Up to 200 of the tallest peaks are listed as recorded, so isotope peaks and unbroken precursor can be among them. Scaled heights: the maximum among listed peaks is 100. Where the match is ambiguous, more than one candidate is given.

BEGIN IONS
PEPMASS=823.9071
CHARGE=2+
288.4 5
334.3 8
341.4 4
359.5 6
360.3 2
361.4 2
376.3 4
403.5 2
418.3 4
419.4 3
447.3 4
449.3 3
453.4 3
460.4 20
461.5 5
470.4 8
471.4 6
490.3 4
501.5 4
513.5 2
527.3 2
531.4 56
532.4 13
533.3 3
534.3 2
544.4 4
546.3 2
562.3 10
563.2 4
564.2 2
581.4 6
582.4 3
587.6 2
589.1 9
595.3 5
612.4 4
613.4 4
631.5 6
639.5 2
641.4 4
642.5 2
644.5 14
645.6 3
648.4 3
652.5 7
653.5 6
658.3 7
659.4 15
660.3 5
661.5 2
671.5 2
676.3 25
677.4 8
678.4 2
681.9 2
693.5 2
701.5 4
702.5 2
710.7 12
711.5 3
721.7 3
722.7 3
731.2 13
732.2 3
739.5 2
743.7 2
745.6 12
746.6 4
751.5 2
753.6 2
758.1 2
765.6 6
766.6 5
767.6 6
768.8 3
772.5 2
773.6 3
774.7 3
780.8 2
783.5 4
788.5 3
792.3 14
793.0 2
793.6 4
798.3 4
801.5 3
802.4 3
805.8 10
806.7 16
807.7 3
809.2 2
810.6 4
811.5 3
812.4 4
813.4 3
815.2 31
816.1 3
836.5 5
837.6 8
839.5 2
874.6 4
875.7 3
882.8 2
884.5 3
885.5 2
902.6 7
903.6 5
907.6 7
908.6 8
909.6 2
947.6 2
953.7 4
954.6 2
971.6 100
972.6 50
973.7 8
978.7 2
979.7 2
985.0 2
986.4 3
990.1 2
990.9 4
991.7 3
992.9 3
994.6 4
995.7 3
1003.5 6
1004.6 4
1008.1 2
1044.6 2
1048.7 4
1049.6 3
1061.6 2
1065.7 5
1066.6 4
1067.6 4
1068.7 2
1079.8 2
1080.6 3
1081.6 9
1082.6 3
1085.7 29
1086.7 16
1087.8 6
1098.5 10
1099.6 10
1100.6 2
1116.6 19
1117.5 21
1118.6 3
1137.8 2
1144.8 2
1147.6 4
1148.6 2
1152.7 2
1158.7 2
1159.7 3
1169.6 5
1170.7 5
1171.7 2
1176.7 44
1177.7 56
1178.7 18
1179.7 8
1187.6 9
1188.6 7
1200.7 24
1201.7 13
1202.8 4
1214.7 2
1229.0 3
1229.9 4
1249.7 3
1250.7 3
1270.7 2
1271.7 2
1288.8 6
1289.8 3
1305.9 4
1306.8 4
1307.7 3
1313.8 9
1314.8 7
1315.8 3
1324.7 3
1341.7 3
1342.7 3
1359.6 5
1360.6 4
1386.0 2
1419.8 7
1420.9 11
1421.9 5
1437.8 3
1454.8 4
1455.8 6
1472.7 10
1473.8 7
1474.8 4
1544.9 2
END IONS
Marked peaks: {"460.4": "y4", "531.4": "y5", "644.5": "y6", "745.6": "y7", "874.6": "y8", "971.6": "y9", "1085.7": "y10", "1200.7": "y11", "1313.8": "y12", "731.2": "y13²⁺", "447.3": "b4", "562.3": "b5", "676.3": "b6", "1003.5": "b9", "1116.6": "b10", "1187.6": "b11", "1359.6": "b13", "1472.7": "b14", "544.4": "b5-H2O", "658.3": "b6-H2O", "659.4": "b6-NH3", "884.5": "b8-H2O", "1098.5": "b10-H2O", "1099.6": "b10-NH3", "1169.6": "b11-H2O", "1270.7": "b12-H2O", "1341.7": "b13-H2O", "1342.7": "b13-NH3", "1454.8": "b14-H2O", "1455.8": "b14-NH3", "815.2": "p-H2O²⁺", "461.5": "y4 isotope", "532.4": "y5 isotope", "563.2": "b5 isotope", "645.6": "y6 isotope", "660.3": "b6-NH3 isotope", "677.4": "b6 isotope", "746.6": "y7 isotope", "972.6": "y9 isotope", "1004.6": "b9 isotope", "1086.7": "y10 isotope", "1100.6": "b10-NH3 isotope", "1188.6": "b11 isotope", "1201.7": "y11 isotope", "1314.8": "y12 isotope", "1360.6": "b13 isotope", "1473.8": "b14 isotope"}
Candidates:
* GEM[Oxidation]IDNPETIATAIR, probability 99%
Modified residues: oxidation on M3
Calculated mass: 1645.7981 Da
Error: +0.9 ppm
Explained intensity: 47%
Cleavages seen: 12 of 14
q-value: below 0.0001
Neutral mass: 1645.800 Da
Order not fixed by the main ion series: G1-E2, T12-A13

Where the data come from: Organisms in this study: Bathymodiolus thermophilus and Bathymodiolus azoricus. Conditions of this sample: material: gill tissue. Digestion: trypsin. Fragment masses are of low resolution, good to about 0.5 m/z.